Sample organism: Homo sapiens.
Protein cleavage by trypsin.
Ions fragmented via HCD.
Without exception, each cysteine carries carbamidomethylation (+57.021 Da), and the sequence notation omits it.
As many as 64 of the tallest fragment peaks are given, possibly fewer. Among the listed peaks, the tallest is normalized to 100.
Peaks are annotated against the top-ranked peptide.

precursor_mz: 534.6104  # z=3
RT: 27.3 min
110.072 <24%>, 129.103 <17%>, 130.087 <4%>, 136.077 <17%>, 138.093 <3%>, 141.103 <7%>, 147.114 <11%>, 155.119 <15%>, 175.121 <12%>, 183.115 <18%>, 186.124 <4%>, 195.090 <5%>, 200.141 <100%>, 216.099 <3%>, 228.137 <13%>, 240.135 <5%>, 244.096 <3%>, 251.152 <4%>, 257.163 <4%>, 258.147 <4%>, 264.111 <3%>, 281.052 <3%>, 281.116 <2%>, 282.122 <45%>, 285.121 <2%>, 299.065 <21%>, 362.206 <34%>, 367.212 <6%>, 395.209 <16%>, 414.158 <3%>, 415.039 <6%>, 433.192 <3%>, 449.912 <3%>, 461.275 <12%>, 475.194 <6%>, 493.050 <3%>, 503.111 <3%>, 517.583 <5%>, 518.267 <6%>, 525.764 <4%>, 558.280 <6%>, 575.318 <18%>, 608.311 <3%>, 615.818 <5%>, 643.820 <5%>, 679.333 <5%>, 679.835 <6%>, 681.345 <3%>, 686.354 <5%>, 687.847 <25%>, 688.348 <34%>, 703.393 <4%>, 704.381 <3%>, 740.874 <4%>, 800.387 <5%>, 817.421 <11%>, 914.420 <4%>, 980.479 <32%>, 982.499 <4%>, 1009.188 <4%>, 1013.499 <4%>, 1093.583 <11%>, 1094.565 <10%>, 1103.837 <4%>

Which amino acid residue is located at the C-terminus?
That is lysine (K).

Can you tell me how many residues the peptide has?
Its length is 14 residues.

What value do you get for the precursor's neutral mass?
1600.809 Da, calculated as (m/z − 1.00728) × 3.

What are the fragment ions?
ion	m/z
y1	147.114
y3	362.206
y4	461.275
y5	575.318
y7	817.421
y8	980.479
y10^2+	615.818
y12^2+	687.847
b2	228.137
y1-18	129.103
y1-17	130.087
y2-18	257.163
y2-17	258.147
y6-17	686.354
y12-17^2+	679.333
a2	200.141
GH internal	195.090
SQ internal	216.099
HI internal	251.152
SGH-18 internal	264.111
SGH internal	282.122
ISGH internal	395.209
immonium H	110.072
immonium Y	136.077
y12-17^2+ 13C	679.835
y12^2+ 13C	688.348

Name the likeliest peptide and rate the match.
NISGHIYNQNVSQK
Assignment confidence: 99%
Runners-up: none in contention

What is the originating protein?
Proton-transporting V-type ATPase complex assembly regulator TMEM9 (TMEM9, Q9P0T7), residues 38 to 51.

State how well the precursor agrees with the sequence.
Taking 534.6059 as the calculated m/z, the error equals +8.5 ppm.

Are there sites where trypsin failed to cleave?
No, none.